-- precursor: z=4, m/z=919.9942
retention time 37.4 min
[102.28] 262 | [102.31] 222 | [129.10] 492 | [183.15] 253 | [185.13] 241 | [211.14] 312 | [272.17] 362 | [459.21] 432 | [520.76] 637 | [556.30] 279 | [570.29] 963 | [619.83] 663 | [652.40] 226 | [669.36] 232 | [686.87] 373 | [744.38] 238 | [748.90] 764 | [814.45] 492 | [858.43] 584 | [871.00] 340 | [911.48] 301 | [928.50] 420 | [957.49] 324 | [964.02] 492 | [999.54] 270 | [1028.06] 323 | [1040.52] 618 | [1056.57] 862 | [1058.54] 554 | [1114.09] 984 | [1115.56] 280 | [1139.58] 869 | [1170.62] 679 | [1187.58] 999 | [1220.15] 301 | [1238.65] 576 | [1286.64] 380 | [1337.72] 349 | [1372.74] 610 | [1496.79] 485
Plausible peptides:
1. VSQVIHDFNVVVIDGGAADLGVVPGSKLAVMRDGNK - 90%
Elemental formula: C161H266N46O50S
Calculated monoisotopic mass: 3675.9407 Da
Error: +1.9 ppm
Share of listed intensity explained: 63%
Bond coverage: 13 of 35
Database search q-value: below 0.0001
From protein: Uncharacterized protein (Amuc_1229, B2URG9)
Position in protein: 183-218
Taxon: Akkermansia muciniphila
Observed mass: 3675.948 Da
Peak labels:
129.10	y1-H2O+
185.13	int LA
520.76	b9++
570.29	b10++
619.83	b11++
669.36	b12++
686.87	y13++
814.45	y16++
871.00	y17++
911.48	b18++
928.50	y18++
964.02	y19++
999.54	y20++
1028.06	y21++
1040.52	b9+
1056.57	y22++
1114.09	y23++
1139.58	b10+
1170.62	y24++
1220.15	y25++
1238.65	b11+
1337.72	b12+
1372.74	y13+

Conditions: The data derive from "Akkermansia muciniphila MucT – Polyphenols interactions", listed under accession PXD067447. Taxon: Akkermansia muciniphila ATCC BAA-835. Recorded for this sample: strain: MucT (ATCC BAA-835); material: cells; medium: basal medium; treatment: vehicle control; time: 21 h. enzyme=trypsin. MS/MS on Orbitrap Exploris 480, fragmentation by HCD.